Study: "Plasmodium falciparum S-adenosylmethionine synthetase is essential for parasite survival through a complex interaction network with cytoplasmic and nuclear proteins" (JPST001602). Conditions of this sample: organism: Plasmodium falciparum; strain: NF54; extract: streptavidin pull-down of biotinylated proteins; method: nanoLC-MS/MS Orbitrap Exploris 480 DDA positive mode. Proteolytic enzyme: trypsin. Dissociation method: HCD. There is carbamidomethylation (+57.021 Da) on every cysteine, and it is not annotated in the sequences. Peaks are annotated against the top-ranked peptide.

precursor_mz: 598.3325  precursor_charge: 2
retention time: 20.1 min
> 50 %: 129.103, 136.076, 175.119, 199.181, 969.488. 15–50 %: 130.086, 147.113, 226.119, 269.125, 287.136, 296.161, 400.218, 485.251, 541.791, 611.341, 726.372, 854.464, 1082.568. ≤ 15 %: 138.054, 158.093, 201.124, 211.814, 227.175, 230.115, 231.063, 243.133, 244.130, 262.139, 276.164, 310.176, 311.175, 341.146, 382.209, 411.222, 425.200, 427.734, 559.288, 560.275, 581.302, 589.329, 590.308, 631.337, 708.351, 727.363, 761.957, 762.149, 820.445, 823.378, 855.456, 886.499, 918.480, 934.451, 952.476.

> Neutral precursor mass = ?
First m/z − 1.00728, then × 2: 1194.650 Da.

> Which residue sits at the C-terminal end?
K, lysine.

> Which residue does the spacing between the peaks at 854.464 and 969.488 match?
The residue matching the gap of 115.024 is aspartate (D), residue mass 115.027.

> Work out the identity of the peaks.
147.11: y1 +K, 310.18: y2 +Y, 411.22: y3 +T, 611.34: y5 +SL, 726.37: y6 +D, 854.46: y7 +K, 427.73: y7^2+, 969.49: y8 +D, 485.25: y8^2+, 1082.57: y9 +I, 541.79: y9^2+, 227.18: b2 +II, 886.50: b8, 129.10: y1-H2O, 130.09: y1-NH3, 708.35: y6-H2O, 199.18: a2, 589.33: parent-H2O^2+, 201.12: internal-SL, 244.13: internal-DK, 136.08: imm. Y

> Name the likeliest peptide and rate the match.
IIDKDSLTYK
Reliability: 99%
Other contenders: none in contention

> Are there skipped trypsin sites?
1 left uncut: after K4.